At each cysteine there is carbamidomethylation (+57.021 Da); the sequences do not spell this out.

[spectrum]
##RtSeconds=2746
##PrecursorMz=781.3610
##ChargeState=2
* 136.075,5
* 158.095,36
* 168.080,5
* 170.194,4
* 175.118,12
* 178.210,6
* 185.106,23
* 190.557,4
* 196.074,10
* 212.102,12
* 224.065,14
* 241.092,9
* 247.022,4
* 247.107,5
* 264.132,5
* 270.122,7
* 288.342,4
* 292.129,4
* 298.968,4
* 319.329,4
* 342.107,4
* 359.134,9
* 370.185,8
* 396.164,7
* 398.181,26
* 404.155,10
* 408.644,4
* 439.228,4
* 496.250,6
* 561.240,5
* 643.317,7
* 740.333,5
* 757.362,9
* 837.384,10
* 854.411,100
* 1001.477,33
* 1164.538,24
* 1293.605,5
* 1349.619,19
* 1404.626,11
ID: [+26.0157]-WGQYFPNFGTYR
Confidence: very likely
Matched intensity: 67% | Cleavages seen: 10 of 11 | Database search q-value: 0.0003 | From protein: SusC-like TonB-dependent receptor (Fjoh_4814, A5FAF5) | Protein's organism: Flavobacterium johnsoniae | Stretches of unproven order: T10-Y11
Peaks accounted for: 136.075 [imm. Y] | 175.118 [y1] | 185.106 [a1] | 212.102 [int(PN)] | 264.132 [int(QY-CO)] | 270.122 [b2] | 292.129 [int(QY)] | 370.185 [a3] | 398.181 [b3] | 439.228 [y3] | 496.250 [y4] | 561.240 [b4] | 643.317 [y5] | 740.333 [y6-NH3] | 757.362 [y6] | 837.384 [y7-NH3] | 854.411 [y7] | 1001.477 [y8] | 1164.538 [y9] | 1349.619 [y11]

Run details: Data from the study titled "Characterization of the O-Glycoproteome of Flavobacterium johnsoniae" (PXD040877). The sample is from Flavobacterium johnsoniae UW101. Protease used: trypsin. Mass spectrometer: Orbitrap Fusion Lumos.